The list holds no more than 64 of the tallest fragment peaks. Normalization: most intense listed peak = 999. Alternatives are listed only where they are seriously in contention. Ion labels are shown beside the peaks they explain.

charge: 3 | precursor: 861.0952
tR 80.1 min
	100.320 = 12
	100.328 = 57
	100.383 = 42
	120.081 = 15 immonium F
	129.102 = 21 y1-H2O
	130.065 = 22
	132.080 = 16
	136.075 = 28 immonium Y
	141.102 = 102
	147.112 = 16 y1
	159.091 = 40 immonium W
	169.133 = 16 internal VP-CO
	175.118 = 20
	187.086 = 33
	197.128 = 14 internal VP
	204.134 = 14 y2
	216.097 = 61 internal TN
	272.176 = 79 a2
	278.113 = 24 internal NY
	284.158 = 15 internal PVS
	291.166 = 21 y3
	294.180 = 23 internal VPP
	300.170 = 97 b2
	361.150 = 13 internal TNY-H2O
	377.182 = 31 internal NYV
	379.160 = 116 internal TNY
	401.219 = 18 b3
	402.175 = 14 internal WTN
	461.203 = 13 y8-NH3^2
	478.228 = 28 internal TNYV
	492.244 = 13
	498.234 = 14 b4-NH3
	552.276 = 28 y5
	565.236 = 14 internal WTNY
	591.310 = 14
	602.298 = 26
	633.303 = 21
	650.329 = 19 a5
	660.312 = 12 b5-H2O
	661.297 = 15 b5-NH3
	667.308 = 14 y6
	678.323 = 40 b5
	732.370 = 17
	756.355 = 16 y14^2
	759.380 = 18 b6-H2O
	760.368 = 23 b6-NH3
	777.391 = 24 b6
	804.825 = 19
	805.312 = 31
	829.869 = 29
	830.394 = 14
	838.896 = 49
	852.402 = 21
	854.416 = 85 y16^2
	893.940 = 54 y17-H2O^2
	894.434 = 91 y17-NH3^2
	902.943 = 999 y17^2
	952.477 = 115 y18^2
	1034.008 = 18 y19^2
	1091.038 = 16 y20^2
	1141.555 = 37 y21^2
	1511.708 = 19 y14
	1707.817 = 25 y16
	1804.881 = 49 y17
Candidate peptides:
1. LWTNYVPPVSNSTAIRDDNFSGK, 99%
Modifications: none; Chemical formula: C115H173N31O37; Monoisotopic mass: 2580.2609 Da; Precursor error: +1.1 ppm; Matched intensity: 81%; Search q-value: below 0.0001; Protein: Ribonuclease (AXG93_1027s1120, A0A176W327)

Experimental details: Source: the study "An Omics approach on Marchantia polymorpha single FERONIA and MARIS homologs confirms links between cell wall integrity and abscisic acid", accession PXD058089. Origin (species): Marchantia polymorpha. Sample details: run type: fraction series; material: thallus with rhizoids; pooled conditions: Tak-1, Tak-2, Mpfer-1, Mpmri-1; extract: strong cation exchange fractionation; fraction: SCX fraction 8. The digesting enzyme was trypsin. Recorded with HCD fragmentation (instrument: Q Exactive Plus).